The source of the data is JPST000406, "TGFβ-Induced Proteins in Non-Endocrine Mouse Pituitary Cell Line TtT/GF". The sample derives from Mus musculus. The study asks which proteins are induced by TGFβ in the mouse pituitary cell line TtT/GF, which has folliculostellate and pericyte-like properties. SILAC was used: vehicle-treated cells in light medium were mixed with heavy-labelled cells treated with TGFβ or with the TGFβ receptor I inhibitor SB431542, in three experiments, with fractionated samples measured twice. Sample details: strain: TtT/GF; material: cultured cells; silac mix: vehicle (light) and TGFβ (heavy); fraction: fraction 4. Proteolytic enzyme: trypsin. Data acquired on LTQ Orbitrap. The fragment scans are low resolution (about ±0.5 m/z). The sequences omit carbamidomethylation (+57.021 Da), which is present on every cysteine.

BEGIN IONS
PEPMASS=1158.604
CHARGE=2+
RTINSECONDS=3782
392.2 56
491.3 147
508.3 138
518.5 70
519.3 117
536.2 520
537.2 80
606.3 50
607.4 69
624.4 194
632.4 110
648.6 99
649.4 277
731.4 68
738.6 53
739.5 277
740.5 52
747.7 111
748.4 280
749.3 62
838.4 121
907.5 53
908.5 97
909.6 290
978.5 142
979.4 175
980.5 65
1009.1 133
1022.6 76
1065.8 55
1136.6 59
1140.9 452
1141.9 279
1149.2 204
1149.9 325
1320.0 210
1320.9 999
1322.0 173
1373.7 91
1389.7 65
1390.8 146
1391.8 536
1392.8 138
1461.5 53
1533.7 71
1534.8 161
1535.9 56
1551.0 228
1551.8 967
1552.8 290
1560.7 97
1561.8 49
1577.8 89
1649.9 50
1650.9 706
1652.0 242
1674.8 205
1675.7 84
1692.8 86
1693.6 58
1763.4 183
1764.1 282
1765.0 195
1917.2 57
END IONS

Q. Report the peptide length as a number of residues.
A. Residues: 22.

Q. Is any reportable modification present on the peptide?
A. Yes, this peptide carries a heavy SILAC label on K22.

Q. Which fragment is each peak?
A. 624.4 -> y5, 739.5 -> y6, 838.4 -> y7, 909.6 -> y8, 1022.6 -> y9, 1136.6 -> y10, 1320.9 -> y12, 1391.8 -> y13, 1551.8 -> y14, 1650.9 -> y15, 1764.1 -> y16, 1009.1 -> y19++, 1577.8 -> b16, 1692.8 -> b17, 606.3 -> y5-H2O, 607.4 -> y5-NH3, 1373.7 -> y13-H2O, 1533.7 -> y14-H2O, 1534.8 -> y14-NH3, 536.2 -> b6-NH3, 649.4 -> b7-NH3, 748.4 -> b8-NH3, 907.5 -> b9-H2O, 908.5 -> b9-NH3, 978.5 -> b10-H2O, 979.4 -> b10-NH3, 1389.7 -> b14-H2O, 1390.8 -> b14-NH3, 1917.2 -> b19-NH3, 1149.9 -> precursor-H2O++, 537.2 -> b6-NH3 13C, 740.5 -> y6 13C, 749.3 -> b8-NH3 13C, 980.5 -> b10-NH3 13C, 1322.0 -> y12 13C, 1392.8 -> y13 13C, 1535.9 -> y14-NH3 13C, 1552.8 -> y14 13C, 1652.0 -> y15 13C, 1693.6 -> b17 13C, 1765.0 -> y16 13C

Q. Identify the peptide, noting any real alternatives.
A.
1) QGNGPVLVCAPSNIAVDQLTEK(+6) (prob. 0.99)

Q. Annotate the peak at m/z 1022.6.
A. The identity of the m/z 1022.6 peak is y9: the last 9 residues (IAVDQLTEK), charge 1+.

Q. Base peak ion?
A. Peak at m/z 1320.9, assigned y12: the last 12 residues (PSNIAVDQLTEK), charge 1+.

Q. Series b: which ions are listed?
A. b16 and b17.